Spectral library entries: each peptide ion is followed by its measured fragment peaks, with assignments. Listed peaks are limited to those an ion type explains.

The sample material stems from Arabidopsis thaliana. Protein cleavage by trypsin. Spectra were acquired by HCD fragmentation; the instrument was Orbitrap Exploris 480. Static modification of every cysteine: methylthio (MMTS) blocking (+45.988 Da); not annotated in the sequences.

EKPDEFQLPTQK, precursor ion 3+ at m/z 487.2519
120.081,91% = immonium F
129.103,34% = y1-H2O
130.087,7% = y1-NH3
147.114,17% = y1
185.093,4% = int(PD-CO)
213.088,14% = int(PD)
230.115,8% = int(TQ)
237.140,30% = y4++
240.135,23% = b2-H2O
242.152,7% = int(QL)
257.162,11% = y2-H2O
258.146,26% = b2
275.173,67% = y2
276.136,7% = int(FQ)
309.157,14% = int(PTQ-H2O)
327.169,9% = int(PTQ)
342.131,25% = int(PDE)
376.220,14% = y3
452.218,7% = b4-H2O
455.263,21% = y4-H2O
473.274,100% = y4
489.198,11% = int(PDEF)
568.349,6% = y5-H2O
581.258,27% = b5-H2O
586.358,33% = y5
599.268,16% = b5
617.263,8% = int(PDEFQ)
697.390,14% = y6-NH3
714.420,6% = y6
728.326,12% = b6-H2O
856.382,10% = b7-H2O
874.397,12% = b7
ID confidence: 0.99

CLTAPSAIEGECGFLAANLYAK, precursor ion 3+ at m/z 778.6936
120.081,100% = immonium F
122.010,15% = a1
129.103,13% = y1-H2O
130.087,10% = y1-NH3
136.077,14% = immonium Y
147.113,12% = y1
159.077,7% = int(SA)
185.093,6% = int(PS)
185.129,6% = int(AI)
187.072,9% = int(EG)
215.141,5% = int(LT)
218.151,16% = y2
228.135,6% = int(NL)
235.094,62% = a2
238.120,11% = int(APS-H2O)
256.131,18% = int(APS)
257.126,13% = int(AAN)
263.089,36% = b2
299.172,10% = int(ANL)
346.127,40% = b3-H2O
364.137,21% = b3
369.216,18% = int(PSAI)
370.213,12% = int(LAAN)
381.213,27% = y3
417.164,25% = b4-H2O
432.255,5% = y8++
435.175,7% = b4
494.299,12% = y4
498.257,10% = int(PSAIE)
608.343,16% = y5
672.286,9% = b7-H2O
679.379,49% = y6
690.299,9% = b7
750.417,87% = y7
785.368,9% = b8-H2O
803.379,6% = b8
863.500,48% = y8
950.454,6% = y18++
1010.572,15% = y9
1067.590,20% = y10
1216.590,15% = y11
1306.504,5% = b13-H2O
1324.518,6% = b13
1345.630,7% = y12
1402.647,8% = y13
1531.705,10% = y14
ID confidence: 0.99